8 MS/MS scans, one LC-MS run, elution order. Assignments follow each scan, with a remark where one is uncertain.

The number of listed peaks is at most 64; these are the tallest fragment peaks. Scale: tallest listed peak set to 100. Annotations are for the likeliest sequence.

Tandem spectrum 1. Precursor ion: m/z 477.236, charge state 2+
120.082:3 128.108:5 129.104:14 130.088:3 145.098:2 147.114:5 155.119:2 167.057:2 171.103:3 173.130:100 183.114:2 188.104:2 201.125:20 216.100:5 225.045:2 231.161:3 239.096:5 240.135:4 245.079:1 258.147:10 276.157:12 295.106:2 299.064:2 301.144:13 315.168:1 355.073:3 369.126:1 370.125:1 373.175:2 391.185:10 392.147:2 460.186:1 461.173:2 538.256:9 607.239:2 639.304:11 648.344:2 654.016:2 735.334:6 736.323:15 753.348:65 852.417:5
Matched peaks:
147.11 y(1) +K
276.16 y(2) +E
391.19 y(3) +D
538.26 y(4) +F
639.30 y(5) +T
753.35 y(6) +N
852.42 y(7) +V
201.13 b(2) +TV
315.17 b(3) +N
129.10 y(1)-H2O
130.09 y(1)-NH3
258.15 y(2)-H2O
373.18 y(3)-H2O
735.33 y(6)-H2O
736.32 y(6)-NH3
183.11 b(2)-H2O
173.13 a(2)
188.10 NT-CO internal
216.10 NT internal
245.08 DE internal
392.15 FDE internal
120.08 immonium F
Candidates, best first: {"TVNTFDEK": "99%"}
Calculated mass: 952.4502 Da | Order not fixed by the main ion series: none

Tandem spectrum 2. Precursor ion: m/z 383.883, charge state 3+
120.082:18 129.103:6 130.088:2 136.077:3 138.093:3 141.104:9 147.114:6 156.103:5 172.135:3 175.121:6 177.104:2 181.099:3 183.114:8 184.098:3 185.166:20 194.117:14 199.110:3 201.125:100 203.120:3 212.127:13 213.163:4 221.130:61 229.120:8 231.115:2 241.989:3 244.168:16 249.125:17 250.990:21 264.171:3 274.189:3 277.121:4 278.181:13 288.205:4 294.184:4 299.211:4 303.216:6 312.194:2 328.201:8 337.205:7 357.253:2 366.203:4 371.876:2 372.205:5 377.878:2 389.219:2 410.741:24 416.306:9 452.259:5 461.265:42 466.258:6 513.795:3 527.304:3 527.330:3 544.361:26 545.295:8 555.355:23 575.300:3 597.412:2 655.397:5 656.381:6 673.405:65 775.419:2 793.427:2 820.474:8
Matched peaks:
147.11 y(1) +K
303.22 y(2) +R
416.31 y(3) +I
544.36 y(4) +Q
673.41 y(5) +E
337.21 y(5)^2+
820.47 y(6) +F
410.74 y(6)^2+
461.27 y(7)^2+ +T
229.12 b(2) +DL
129.10 y(1)-H2O
130.09 y(1)-NH3
527.33 y(4)-NH3
264.17 y(4)-NH3^2+
655.40 y(5)-H2O
656.38 y(5)-NH3
328.20 y(5)-H2O^2+
452.26 y(7)-H2O^2+
201.13 a(2)
377.88 p-H2O^3+
221.13 TF-CO internal
231.12 TF-H2O internal
249.13 TF internal
277.12 FE internal
120.08 immonium F
Candidates, best first: {"DLTFEQIRK": "99%"}
Calculated mass: 1148.6190 Da | Order not fixed by the main ion series: D1-L2

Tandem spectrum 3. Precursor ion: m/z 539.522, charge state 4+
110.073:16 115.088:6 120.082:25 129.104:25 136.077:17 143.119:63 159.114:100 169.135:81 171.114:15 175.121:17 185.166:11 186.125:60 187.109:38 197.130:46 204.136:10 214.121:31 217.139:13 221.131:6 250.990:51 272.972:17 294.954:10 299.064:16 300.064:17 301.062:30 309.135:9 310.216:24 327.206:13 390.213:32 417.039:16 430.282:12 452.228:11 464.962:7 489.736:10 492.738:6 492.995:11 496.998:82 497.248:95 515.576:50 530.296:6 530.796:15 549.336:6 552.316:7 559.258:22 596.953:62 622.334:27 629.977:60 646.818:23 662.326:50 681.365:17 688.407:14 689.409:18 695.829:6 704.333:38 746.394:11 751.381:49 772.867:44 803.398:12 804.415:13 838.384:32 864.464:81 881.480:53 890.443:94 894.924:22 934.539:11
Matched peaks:
175.12 y(1) +R
390.21 y(4) +GTG
489.74 y(9)^2+
704.33 y(13)^2+
772.87 y(14)^2+ +H
515.58 y(14)^3+
838.38 y(15)^2+ +M
559.26 y(15)^3+
894.92 y(16)^2+ +L
596.95 y(16)^3+
629.98 y(17)^3+ +V
662.33 y(18)^3+ +P
497.00 y(18)^4+
171.11 b(2) +GI
646.82 b(12)^2+
143.12 a(2)
310.22 IPV internal
110.07 immonium H
497.25 y(18)^4+ 13C
Candidates, best first: {"GIPVLMHDNTVDRTTDGTGR": "99%"}
Calculated mass: 2154.0488 Da | Order not fixed by the main ion series: G1-I2, D8-V11, R13-D16, G17-G19

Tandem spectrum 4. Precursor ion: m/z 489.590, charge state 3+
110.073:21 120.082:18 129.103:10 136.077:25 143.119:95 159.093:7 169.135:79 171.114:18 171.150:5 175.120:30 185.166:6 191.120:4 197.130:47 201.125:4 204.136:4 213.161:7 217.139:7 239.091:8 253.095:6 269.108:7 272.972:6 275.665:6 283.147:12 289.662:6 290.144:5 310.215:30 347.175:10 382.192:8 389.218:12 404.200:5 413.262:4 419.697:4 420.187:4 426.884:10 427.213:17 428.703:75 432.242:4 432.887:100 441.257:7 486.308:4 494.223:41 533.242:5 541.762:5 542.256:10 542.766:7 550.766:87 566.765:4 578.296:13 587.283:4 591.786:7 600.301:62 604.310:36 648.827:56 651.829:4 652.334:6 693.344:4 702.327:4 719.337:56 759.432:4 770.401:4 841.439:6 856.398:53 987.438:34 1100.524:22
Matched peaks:
175.12 y(1) +R
389.22 y(3) +VD
604.31 y(5) +NT
719.34 y(6) +D
856.40 y(7) +H
428.70 y(7)^2+
987.44 y(8) +M
494.22 y(8)^2+
1100.52 y(9) +L
550.77 y(9)^2+
600.30 y(10)^2+ +V
648.83 y(11)^2+ +P
432.89 y(11)^3+
171.11 b(2) +GI
587.28 y(5)-NH3
419.70 y(7)-H2O^2+
420.19 y(7)-NH3^2+
541.76 y(9)-H2O^2+
542.26 y(9)-NH3^2+
591.79 y(10)-NH3^2+
143.12 a(2)
169.14 PV-CO internal
185.17 VL-CO internal
197.13 PV internal
201.13 TV internal
213.16 VL internal
253.10 HD internal
269.11 MH internal
310.22 IPV internal
382.19 LMH internal
441.26 PVLM internal
693.34 PVLMHD internal
110.07 immonium H
Candidates, best first: {"GIPVLMHDNTVDR": "99%"}
Calculated mass: 1465.7347 Da | Order not fixed by the main ion series: G1-I2, N9-T10, V11-D12

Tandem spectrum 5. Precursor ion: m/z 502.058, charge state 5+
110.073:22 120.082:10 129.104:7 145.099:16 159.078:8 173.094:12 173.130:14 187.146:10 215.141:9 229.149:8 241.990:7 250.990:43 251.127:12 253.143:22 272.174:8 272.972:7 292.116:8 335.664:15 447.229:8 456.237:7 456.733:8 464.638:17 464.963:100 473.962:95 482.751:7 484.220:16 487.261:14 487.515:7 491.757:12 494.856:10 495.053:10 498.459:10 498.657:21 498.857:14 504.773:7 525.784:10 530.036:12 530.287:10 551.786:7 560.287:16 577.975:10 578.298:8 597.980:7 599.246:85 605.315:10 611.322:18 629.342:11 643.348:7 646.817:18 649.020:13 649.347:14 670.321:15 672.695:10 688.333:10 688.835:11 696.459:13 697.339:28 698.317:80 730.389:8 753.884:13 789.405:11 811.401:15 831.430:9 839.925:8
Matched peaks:
292.12 y(3) +TGD
646.82 y(11)^2+
697.34 y(12)^2+ +T
753.88 y(13)^2+ +L
789.41 y(14)^2+ +A
839.93 y(15)^2+ +T
560.29 y(15)^3+
597.98 y(16)^3+ +I
251.13 b(4)^2+
688.33 y(12)-H2O^2+
688.84 y(12)-NH3^2+
484.22 b(4)-NH3
599.25 b(5)-NH3
698.32 b(6)-NH3
811.40 b(7)-NH3
456.24 b(8)-H2O^2+
456.73 b(8)-NH3^2+
491.76 b(9)-H2O^2+
498.46 p-H2O^5+
498.66 p-NH3^5+
110.07 immonium H
498.86 p-NH3^5+ 13C
Candidates, best first: {"QTDRDVITALTHRPWSLSHTGD": "90%"}
Calculated mass: 2505.2360 Da | Order not fixed by the main ion series: Q1-R4, D5-V6, H12-H19, T20-D22

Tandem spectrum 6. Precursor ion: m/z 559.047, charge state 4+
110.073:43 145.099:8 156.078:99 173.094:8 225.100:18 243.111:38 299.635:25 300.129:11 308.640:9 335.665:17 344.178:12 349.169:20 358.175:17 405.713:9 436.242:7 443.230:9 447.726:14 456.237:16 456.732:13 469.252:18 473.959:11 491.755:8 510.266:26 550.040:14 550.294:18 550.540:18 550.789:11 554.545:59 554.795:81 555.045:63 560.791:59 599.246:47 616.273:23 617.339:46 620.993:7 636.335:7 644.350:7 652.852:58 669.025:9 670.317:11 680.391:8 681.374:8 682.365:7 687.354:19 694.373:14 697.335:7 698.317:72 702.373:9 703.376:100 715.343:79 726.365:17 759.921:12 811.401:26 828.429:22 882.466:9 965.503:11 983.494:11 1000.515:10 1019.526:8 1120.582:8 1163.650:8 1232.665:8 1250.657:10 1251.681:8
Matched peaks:
156.08 y(1) +H
243.11 y(2) +S
443.23 y(4) +SL
726.37 y(6) +PW
882.47 y(7) +R
1019.53 y(8) +H
510.27 y(8)^2+
1120.58 y(9) +T
560.79 y(9)^2+
617.34 y(10)^2+ +L
652.85 y(11)^2+ +A
703.38 y(12)^2+ +T
469.25 y(12)^3+
759.92 y(13)^2+ +I
702.37 y(18)^3+
616.27 b(5)
308.64 b(5)^2+
715.34 b(6) +V
358.18 b(6)^2+
828.43 b(7) +I
1000.52 b(9) +TA
225.10 y(2)-H2O
694.37 y(12)-H2O^2+
599.25 b(5)-NH3
299.64 b(5)-H2O^2+
300.13 b(5)-NH3^2+
697.34 b(6)-H2O
698.32 b(6)-NH3
349.17 b(6)-H2O^2+
811.40 b(7)-NH3
405.71 b(7)-H2O^2+
456.24 b(8)-H2O^2+
456.73 b(8)-NH3^2+
983.49 b(9)-NH3
491.76 b(9)-H2O^2+
554.55 p-H2O^4+
554.80 p-NH3^4+
145.10 TA-CO internal
173.09 TA internal
110.07 immonium H
555.05 p-NH3^4+ 13C
Candidates, best first: {"QTDRDVITALTHRPWSLSH": "99%"}
Calculated mass: 2232.1400 Da | Order not fixed by the main ion series: T2-D5, P14-W15, S16-L17

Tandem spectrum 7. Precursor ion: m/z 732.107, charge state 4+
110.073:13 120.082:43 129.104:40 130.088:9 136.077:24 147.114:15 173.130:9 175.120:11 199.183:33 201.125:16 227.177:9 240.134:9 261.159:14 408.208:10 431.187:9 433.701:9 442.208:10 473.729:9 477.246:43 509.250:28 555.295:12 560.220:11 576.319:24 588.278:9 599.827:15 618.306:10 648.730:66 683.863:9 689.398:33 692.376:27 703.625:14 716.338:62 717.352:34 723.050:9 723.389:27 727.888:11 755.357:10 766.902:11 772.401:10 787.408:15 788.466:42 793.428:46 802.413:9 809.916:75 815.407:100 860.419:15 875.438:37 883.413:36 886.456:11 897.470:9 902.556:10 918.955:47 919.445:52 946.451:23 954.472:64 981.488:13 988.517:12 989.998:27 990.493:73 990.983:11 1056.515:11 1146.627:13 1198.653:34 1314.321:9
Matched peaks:
147.11 y(1) +K
261.16 y(2) +N
860.42 y(7)
988.52 y(8) +K
1198.65 y(10) +PL
599.83 y(10)^2+
809.92 y(14)^2+
875.44 y(15)^2+ +M
918.96 y(16)^2+ +S
954.47 y(17)^2+ +A
990.00 y(18)^2+ +A
717.35 b(7)
129.10 y(1)-H2O
130.09 y(1)-NH3
981.49 y(18)-NH3^2+
120.08 immonium F
Candidates, best first: {"SGKQSTQVMAASMSAFDPLKNQDEINK": "90%"}
Calculated mass: 2924.4008 Da | Order not fixed by the main ion series: S1-Q7, V8-M9, S14-D17, P18-L19, N21-I25

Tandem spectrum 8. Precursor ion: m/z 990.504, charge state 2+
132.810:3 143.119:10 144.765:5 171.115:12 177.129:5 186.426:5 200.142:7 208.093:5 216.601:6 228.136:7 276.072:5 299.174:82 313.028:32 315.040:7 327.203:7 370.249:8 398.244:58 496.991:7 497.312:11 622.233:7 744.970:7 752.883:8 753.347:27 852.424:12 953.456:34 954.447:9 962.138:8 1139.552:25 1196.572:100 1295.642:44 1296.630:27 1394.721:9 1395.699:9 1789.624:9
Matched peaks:
753.35 y(6)
852.42 y(7) +V
953.46 y(8) +T
1139.55 y(9) +W
1196.57 y(10) +G
1295.64 y(11) +V
1394.72 y(12) +V
752.88 y(13)-H2O^2+
143.12 GI-CO internal
171.12 GI internal
200.14 AK internal
228.14 QV internal
299.17 GIQ internal
370.25 AKGI internal
398.24 GIQV internal
Candidates, best first: {"SAKGIQVVGWTVNTFDEK at M+1": "45%", "SAKGIQ[+0.9840]VVGWTVNTFDEK": "45%"}
The 1 Da shift has two readings: isotope or deamidation.

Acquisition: The analysed material came from Homo sapiens. The spectra were recorded with HCD fragmentation.